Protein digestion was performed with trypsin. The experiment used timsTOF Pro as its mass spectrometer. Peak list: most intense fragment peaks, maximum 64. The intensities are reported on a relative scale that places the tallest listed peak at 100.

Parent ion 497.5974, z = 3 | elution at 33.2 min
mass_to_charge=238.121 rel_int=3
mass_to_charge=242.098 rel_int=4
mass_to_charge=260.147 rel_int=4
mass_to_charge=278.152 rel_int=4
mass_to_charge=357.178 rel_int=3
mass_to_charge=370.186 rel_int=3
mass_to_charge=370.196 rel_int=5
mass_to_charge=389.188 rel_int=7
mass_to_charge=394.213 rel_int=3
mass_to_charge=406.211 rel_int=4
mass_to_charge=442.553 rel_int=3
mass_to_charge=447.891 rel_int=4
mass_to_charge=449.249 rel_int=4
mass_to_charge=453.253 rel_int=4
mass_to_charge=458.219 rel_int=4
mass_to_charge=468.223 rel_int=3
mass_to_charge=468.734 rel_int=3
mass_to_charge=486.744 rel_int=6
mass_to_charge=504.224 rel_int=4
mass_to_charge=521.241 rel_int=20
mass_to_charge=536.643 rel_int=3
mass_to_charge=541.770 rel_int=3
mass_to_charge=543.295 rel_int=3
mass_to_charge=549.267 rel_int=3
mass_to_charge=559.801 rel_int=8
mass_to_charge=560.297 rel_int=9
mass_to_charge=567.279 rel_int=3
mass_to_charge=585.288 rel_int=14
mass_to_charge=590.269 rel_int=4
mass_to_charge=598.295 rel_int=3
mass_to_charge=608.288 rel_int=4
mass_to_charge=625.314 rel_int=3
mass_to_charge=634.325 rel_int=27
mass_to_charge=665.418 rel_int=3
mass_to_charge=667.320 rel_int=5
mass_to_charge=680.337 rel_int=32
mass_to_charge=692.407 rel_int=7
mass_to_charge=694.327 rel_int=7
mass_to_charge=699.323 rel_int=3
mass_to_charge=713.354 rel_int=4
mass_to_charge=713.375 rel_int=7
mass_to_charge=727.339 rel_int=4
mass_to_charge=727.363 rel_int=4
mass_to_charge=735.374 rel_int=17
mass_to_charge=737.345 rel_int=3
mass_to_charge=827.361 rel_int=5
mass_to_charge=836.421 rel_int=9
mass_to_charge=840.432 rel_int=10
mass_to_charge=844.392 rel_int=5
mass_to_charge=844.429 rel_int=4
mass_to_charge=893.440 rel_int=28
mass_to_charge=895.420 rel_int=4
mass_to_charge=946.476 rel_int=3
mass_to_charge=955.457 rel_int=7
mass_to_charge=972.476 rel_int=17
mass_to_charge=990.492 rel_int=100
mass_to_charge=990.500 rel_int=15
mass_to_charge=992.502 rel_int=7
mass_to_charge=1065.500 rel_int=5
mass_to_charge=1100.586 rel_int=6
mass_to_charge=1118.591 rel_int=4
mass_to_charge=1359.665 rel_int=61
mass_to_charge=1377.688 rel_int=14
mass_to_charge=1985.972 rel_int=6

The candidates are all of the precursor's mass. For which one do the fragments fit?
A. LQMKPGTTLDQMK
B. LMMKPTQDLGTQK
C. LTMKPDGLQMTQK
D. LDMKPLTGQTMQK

The answer is A. Matched b and y ions: 13 for A, 1 for B, 1 for C and 3 for D.

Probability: 0.99
Fragment assignments:
ion	m/z
y2	278.152
int LDQ	357.178
b7-NH3^2	370.196
y3-NH3	389.188
y3	406.211
y9-H2O^2	486.744
y4	521.241
b10^2	543.295
y10^2	559.801
y10^2 isotope	560.297
int PGTTLD	585.288
y11^2	625.314
y5	634.325
y12-H2O^2	680.337
y6	735.374
y7	836.421
b8-NH3	840.432
y8	893.440
y9-H2O	972.476
y9	990.492
y10-H2O	1100.586
y10	1118.591
y12-H2O	1359.665
y12	1377.688